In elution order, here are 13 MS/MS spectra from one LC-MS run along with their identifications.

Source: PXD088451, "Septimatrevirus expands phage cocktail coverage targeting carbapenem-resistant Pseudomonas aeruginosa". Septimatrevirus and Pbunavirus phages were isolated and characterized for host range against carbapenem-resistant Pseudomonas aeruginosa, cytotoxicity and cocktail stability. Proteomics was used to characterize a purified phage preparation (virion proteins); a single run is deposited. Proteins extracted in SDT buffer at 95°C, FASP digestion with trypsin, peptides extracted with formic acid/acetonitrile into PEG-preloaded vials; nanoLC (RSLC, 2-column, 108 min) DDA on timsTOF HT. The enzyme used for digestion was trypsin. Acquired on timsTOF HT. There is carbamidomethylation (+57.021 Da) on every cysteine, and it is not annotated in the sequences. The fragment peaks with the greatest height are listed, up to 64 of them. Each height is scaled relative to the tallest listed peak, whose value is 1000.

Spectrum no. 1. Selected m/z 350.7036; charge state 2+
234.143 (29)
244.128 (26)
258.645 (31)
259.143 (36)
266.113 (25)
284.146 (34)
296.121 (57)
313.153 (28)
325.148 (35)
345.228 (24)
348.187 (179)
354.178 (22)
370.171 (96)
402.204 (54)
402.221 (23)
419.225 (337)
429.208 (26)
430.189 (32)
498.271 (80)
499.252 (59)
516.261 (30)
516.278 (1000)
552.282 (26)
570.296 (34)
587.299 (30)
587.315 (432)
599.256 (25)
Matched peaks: 234.143 -> y(2) +SK; 348.187 -> y(3) +N; 419.225 -> y(4) +A; 516.278 -> y(5) +P; 258.645 -> y(5)²⁺; 587.315 -> y(6) +A; 498.271 -> y(5)-H2O; 499.252 -> y(5)-NH3; 354.178 -> int. APAN; 370.171 -> int. PANS
Shortlist:
* IAPANSK (0.99)
PTMs: none
Molecular formula: C30H53N9O10

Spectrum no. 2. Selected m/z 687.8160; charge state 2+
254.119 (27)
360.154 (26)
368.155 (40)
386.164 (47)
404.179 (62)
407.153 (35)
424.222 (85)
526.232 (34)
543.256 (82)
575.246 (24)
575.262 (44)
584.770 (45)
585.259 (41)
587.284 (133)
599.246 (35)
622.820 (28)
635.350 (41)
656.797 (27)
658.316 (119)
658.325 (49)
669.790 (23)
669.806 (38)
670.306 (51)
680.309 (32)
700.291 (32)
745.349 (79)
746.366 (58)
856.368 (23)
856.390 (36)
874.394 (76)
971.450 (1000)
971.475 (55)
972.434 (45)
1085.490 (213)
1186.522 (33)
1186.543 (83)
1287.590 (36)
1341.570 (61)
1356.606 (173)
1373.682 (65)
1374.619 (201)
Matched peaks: 424.222 -> y(3) +NYK; 587.284 -> y(4) +Y; 658.316 -> y(5) +A; 745.349 -> y(6) +S; 874.394 -> y(7) +E; 971.450 -> y(8) +P; 1085.490 -> y(9) +N; 543.256 -> y(9)²⁺; 1186.543 -> y(10) +T; 1287.590 -> y(11) +T; 404.179 -> b(4); 856.390 -> y(7)-H2O; 584.770 -> y(10)-H2O²⁺; 585.259 -> y(10)-NH3²⁺; 386.164 -> b(4)-H2O; 700.291 -> b(7)-NH3; 1374.619 -> prec
Shortlist:
* STTNPESAYNYK (0.99)
PTMs: none
Molecular formula: C59H87N15O23

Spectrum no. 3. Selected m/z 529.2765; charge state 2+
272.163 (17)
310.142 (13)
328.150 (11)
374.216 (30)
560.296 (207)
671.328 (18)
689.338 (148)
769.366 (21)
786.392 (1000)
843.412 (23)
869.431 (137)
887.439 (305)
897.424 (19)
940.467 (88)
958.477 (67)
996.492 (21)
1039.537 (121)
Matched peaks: 374.216 -> y(3) +QAR; 560.296 -> y(4) +W; 689.338 -> y(5) +E; 786.392 -> y(6) +P; 887.439 -> y(7) +T; 958.477 -> y(8) +A; 272.163 -> b(3) +VAT; 671.328 -> y(5)-H2O; 769.366 -> y(6)-NH3; 869.431 -> y(7)-H2O; 940.467 -> y(8)-H2O; 310.142 -> int. TPE-H2O; 328.150 -> int. TPE
Shortlist:
* VATPEWQAR (0.99)
PTMs: none
Molecular formula: C47H72N14O14

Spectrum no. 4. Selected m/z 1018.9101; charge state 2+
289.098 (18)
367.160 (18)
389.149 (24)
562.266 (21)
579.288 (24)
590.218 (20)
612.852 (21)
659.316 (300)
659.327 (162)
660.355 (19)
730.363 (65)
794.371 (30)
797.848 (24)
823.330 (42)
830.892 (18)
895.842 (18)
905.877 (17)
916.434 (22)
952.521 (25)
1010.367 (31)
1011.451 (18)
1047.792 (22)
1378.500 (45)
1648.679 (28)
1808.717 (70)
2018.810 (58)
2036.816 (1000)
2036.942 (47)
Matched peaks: 562.266 -> y(5); 659.316 -> y(6) +P; 730.363 -> y(7) +A; 916.434 -> y(8) +W; 1648.679 -> y(15); 1808.717 -> y(16) +C; 389.149 -> b(3) +EVC; 590.218 -> b(5) +NS; 1378.500 -> b(12); 895.842 -> y(16)-H2O²⁺; 2036.816 -> prec
Shortlist:
* EVCNSPDM(ox)GDWAPPSCAK (0.90)
PTMs: oxidation on M8
Molecular formula: C83H125N23O31S3

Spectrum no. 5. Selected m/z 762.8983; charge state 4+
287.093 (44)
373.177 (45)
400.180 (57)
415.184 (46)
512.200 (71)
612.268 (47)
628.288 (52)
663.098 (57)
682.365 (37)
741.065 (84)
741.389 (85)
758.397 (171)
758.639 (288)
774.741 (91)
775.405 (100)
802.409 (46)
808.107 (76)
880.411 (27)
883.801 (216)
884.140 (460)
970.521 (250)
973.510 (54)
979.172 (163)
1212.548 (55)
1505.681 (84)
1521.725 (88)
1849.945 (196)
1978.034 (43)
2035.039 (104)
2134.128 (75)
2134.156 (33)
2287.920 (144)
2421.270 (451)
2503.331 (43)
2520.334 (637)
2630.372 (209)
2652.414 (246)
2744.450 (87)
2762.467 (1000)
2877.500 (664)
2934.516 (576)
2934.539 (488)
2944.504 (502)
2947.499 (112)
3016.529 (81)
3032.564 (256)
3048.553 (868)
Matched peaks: 970.521 -> y(9); 1849.945 -> y(16); 1978.034 -> y(17) +K; 2035.039 -> y(18) +G; 2134.128 -> y(19) +V; 741.065 -> y(20)³⁺ +S; 774.741 -> y(21)³⁺ +T; 2421.270 -> y(22) +V; 2520.334 -> y(23) +V; 883.801 -> y(24)³⁺ +E; 2762.467 -> y(25) +I; 2877.500 -> y(26) +D; 2934.516 -> y(27) +G; 400.180 -> b(4); 628.288 -> b(6) +EV; 2503.331 -> y(23)-NH3; 2744.450 -> y(25)-H2O; 512.200 -> b(5)-NH3; 758.397 -> prec-H2O⁴⁺; 758.639 -> prec-NH3⁴⁺; 3048.553 -> prec; 415.184 -> int. GDIE; 884.140 -> y(24)³⁺ M+1
Shortlist:
* NGDIEVVTSVGKPAYYEQKPAPDKDVTK (0.90)
PTMs: none
Molecular formula: C135H214N34O46

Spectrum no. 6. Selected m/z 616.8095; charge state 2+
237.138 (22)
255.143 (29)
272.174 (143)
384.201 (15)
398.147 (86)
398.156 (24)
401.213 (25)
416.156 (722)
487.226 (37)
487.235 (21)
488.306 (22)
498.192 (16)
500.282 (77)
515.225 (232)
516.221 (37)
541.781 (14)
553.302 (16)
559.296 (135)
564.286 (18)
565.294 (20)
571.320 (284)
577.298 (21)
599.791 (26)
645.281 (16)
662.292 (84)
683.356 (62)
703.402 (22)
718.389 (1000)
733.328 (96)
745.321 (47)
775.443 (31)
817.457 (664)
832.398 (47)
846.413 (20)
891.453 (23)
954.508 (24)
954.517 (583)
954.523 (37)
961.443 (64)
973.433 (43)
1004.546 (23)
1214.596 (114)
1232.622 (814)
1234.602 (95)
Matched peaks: 272.174 -> y(2) +PR; 401.213 -> y(3) +E; 500.282 -> y(4) +V; 571.320 -> y(5) +A; 718.389 -> y(6) +F; 817.457 -> y(7) +V; 954.517 -> y(8) +H; 559.296 -> y(9)²⁺ +Y; 416.156 -> b(3) +DYH; 515.225 -> b(4) +V; 662.292 -> b(5) +F; 733.328 -> b(6) +A; 832.398 -> b(7) +V; 961.443 -> b(8) +E; 255.143 -> y(2)-NH3; 398.147 -> b(3)-H2O; 384.201 -> int. HVF
Shortlist:
* DYHVFAVEPR (0.99)
PTMs: none
Molecular formula: C57H81N15O16

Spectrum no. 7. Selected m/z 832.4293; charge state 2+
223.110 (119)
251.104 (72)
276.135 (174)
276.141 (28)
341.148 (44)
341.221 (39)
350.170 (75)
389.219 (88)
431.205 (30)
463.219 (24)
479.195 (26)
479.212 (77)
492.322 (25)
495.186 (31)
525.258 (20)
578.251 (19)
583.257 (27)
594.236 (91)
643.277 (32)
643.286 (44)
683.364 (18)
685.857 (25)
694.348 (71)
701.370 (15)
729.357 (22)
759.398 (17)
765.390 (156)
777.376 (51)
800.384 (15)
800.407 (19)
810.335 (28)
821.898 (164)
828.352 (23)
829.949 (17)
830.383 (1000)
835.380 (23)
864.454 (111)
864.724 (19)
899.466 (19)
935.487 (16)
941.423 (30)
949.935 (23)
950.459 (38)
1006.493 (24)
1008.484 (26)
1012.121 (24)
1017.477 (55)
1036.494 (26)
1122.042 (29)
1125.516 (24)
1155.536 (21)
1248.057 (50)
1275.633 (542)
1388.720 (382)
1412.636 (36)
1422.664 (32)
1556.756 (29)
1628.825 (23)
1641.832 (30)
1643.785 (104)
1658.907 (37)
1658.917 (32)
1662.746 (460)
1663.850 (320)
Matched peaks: 694.348 -> y(6); 765.390 -> y(7) +A; 864.454 -> y(8) +V; 935.487 -> y(9) +A; 1275.633 -> y(12) +PEN; 1388.720 -> y(13) +L; 276.135 -> b(2) +FQ; 389.219 -> b(3) +L; 729.357 -> b(6) +PEN; 800.384 -> b(7) +A; 899.466 -> b(8) +V; 685.857 -> y(13)-H2O²⁺; 1663.850 -> prec; 341.148 -> int. PEN; 463.219 -> int. GYEL
Shortlist:
* FQLPENAVAGGYELR (0.90)
PTMs: none
Molecular formula: C75H114N20O23

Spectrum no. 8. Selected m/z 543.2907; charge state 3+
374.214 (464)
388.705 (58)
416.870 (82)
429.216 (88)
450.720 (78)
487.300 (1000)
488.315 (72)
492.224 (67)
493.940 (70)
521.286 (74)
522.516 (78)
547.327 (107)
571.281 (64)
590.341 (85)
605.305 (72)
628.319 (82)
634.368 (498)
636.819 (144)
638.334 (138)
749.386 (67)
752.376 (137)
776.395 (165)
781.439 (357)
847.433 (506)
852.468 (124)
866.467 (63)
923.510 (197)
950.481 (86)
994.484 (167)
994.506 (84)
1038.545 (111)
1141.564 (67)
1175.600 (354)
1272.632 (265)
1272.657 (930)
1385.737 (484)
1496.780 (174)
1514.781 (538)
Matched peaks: 374.214 -> y(3) +AQR; 487.300 -> y(4) +I; 634.368 -> y(5) +F; 781.439 -> y(6) +F; 852.468 -> y(7) +A; 923.510 -> y(8) +A; 1038.545 -> y(9) +D; 1175.600 -> y(10) +H; 1272.657 -> y(11) +P; 636.819 -> y(11)²⁺; 1385.737 -> y(12) +L; 1514.781 -> y(13) +E; 776.395 -> b(7); 388.705 -> b(7)²⁺; 847.433 -> b(8) +A; 994.506 -> b(9) +F; 1141.564 -> b(10) +F; 571.281 -> b(10)²⁺; 628.319 -> y(11)-NH3²⁺; 1496.780 -> y(13)-H2O; 749.386 -> y(13)-NH3²⁺; 492.224 -> int. PHDAA
Shortlist:
* IELPHDAAFFIAQR (0.99)
PTMs: none
Molecular formula: C76H114N20O20

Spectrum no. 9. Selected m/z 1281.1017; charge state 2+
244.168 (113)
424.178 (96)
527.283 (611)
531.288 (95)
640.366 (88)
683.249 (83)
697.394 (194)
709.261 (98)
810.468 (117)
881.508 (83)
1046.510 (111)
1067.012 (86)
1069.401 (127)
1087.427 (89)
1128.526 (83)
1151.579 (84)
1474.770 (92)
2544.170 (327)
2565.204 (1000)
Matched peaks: 244.168 -> y(2) +PK; 527.283 -> y(5) +GPE; 640.366 -> y(6) +I; 697.394 -> y(7) +G; 810.468 -> y(8) +L; 881.508 -> y(9) +A; 1474.770 -> y(14); 1087.427 -> b(10); 1069.401 -> b(10)-H2O
Shortlist:
* YGSYDDSEVAFGFNQALGIGPEPK (0.90)
PTMs: none
Molecular formula: C116H165N27O39

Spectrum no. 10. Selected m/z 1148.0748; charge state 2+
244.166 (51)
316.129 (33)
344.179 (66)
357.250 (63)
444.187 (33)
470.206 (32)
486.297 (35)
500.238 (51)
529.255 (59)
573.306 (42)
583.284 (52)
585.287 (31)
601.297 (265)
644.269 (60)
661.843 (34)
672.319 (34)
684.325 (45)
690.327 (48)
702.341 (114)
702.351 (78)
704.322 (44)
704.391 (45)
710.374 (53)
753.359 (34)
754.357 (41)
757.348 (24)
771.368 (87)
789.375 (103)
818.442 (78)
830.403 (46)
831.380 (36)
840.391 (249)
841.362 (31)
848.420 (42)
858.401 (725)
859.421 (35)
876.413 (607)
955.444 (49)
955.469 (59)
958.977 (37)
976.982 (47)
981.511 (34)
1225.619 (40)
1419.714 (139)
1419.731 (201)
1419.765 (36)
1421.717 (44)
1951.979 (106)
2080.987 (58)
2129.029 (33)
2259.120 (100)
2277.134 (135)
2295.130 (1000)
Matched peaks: 244.166 -> y(2) +PK; 357.250 -> y(3) +L; 486.297 -> y(4) +E; 704.391 -> y(6) +FA; 818.442 -> y(7) +N; 981.511 -> y(8) +Y; 1225.619 -> y(10) +PF; 661.843 -> y(11)²⁺ +P; 1419.731 -> y(12) +P; 710.374 -> y(12)²⁺; 1951.979 -> y(17); 2080.987 -> y(18) +E; 344.179 -> b(3) +TLE; 601.297 -> b(5) +WA; 702.341 -> b(6) +T; 789.375 -> b(7) +S; 876.413 -> b(8) +S; 583.284 -> b(5)-H2O; 684.325 -> b(6)-H2O; 771.368 -> b(7)-H2O; 858.401 -> b(8)-H2O; 955.444 -> b(9)-H2O; 573.306 -> a(5); 848.420 -> a(8); 2295.130 -> prec; 316.129 -> int. EW
Shortlist:
* TLEWATSSPPPFYNFAELPK (0.99)
PTMs: none
Molecular formula: C110H155N23O31

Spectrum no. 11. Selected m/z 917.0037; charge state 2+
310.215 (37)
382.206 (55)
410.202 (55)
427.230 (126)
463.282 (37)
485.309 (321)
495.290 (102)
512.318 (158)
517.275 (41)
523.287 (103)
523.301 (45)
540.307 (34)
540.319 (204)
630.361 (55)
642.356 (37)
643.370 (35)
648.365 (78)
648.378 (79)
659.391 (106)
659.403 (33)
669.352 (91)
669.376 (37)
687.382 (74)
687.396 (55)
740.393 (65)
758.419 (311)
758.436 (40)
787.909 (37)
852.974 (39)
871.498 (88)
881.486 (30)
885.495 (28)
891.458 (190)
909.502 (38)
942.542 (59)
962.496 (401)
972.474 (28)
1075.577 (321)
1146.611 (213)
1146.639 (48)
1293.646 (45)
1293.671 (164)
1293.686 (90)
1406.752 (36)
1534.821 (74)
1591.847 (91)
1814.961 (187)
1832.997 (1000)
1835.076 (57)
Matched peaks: 485.309 -> y(4); 648.365 -> y(5) +Y; 891.458 -> y(7) +EN; 962.496 -> y(8) +A; 1075.577 -> y(9) +L; 1146.611 -> y(10) +A; 1293.686 -> y(11) +F; 1406.752 -> y(12) +L; 1534.821 -> y(13) +Q; 1591.847 -> y(14) +G; 852.974 -> y(15)²⁺ +L; 881.486 -> y(16)²⁺ +G; 427.230 -> b(5); 540.319 -> b(6) +L; 687.382 -> b(7) +F; 758.419 -> b(8) +A; 871.498 -> b(9) +L; 942.542 -> b(10) +A; 787.909 -> y(14)-NH3²⁺; 410.202 -> b(5)-NH3; 523.287 -> b(6)-NH3; 669.376 -> b(7)-H2O; 512.318 -> a(6); 659.391 -> a(7); 1832.997 -> prec
Shortlist:
* AGLGQLFALAENYPQLK (0.99)
PTMs: none
Molecular formula: C85H133N21O24

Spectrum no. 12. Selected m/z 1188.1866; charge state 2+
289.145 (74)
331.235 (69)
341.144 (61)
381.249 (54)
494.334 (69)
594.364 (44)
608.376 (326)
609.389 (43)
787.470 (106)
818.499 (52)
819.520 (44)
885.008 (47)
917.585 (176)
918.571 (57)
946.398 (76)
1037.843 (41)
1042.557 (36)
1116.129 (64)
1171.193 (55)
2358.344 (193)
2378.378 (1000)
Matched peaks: 331.235 -> y(3) +LAK; 787.470 -> y(7); 381.249 -> b(4); 494.334 -> b(5) +L; 608.376 -> b(6) +N; 917.585 -> b(9) +PLV
Shortlist:
* VPALLNPLVANATGSGINLTQLAK (0.90)
PTMs: none
Molecular formula: C106H183N29O32

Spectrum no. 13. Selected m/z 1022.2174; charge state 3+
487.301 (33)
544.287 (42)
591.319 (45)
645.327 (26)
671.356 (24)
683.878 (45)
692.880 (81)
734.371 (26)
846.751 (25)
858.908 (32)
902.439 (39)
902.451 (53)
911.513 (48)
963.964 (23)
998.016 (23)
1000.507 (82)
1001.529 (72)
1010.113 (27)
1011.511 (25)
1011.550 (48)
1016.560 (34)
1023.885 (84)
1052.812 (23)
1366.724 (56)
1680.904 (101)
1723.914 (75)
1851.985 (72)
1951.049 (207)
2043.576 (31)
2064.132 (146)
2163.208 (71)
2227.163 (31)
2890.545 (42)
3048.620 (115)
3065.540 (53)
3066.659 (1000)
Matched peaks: 487.301 -> y(4); 902.451 -> y(7) +DNW; 1001.529 -> y(8) +V; 1680.904 -> y(14); 911.513 -> b(8); 692.880 -> b(12)²⁺; 1723.914 -> b(15) +PEL; 1851.985 -> b(16) +Q; 1951.049 -> b(17) +V; 2064.132 -> b(18) +L; 2163.208 -> b(19) +V; 2890.545 -> b(25); 1366.724 -> b(12)-H2O; 683.878 -> b(12)-H2O²⁺; 1016.560 -> prec-NH3³⁺
Shortlist:
* VPNRPYLAPQTFPELQVLVDNWQAIR (0.90)
PTMs: none
Molecular formula: C142H218N38O38